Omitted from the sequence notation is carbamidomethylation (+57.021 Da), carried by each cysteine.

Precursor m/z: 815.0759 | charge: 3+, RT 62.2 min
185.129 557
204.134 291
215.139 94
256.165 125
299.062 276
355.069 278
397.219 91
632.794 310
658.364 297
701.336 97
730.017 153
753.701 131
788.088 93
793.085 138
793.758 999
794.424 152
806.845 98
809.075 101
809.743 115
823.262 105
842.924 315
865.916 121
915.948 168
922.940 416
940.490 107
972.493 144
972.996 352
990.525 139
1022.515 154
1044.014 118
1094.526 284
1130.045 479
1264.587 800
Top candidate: AIATK[GG]CGILHPGEDFLCLEGK (confidence 90%)
Modifications: a diglycine remnant of ubiquitin on K5
Theoretical neutral mass: 2442.2036 Da
Precursor mass error: +0.9 ppm
Matched intensity: 52%
Bond coverage: 8 of 20
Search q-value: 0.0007
Protein match: Plasma membrane calcium-transporting ATPase 1 (Atp2b1, G5E829)
Location: 717-737
Observed mass: 2442.206 Da
What each peak is: 185.129 = b2; 204.134 = y2; 256.165 = b3; 632.794 = y11(2+); 701.336 = y12(2+); 730.017 = y18(3+); 753.701 = y19(3+); 809.075 = parent-H2O(3+); 842.924 = y15(2+); 922.940 = y16(2+); 1044.014 = y17(2+); 1094.526 = y18(2+); 1130.045 = y19(2+); 1264.587 = y11

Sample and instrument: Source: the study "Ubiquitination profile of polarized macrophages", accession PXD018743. The sample derives from Mus musculus. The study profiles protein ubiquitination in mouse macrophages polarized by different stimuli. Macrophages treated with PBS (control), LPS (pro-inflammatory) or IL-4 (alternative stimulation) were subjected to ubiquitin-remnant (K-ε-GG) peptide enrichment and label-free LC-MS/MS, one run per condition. Urea lysis, DTT reduction, iodoacetamide alkylation, trypsin digestion, C18 desalting, K-ε-GG antibody enrichment (PTMScan); nanoLC on 30 cm C18 column, Q Exactive Plus data-dependent top 10, positive mode. Sample details: material: macrophages; treatment: vehicle (PBS); extract: K-ε-GG ubiquitin remnant peptide enrichment. Digestion protease: trypsin. Acquired with HCD fragmentation.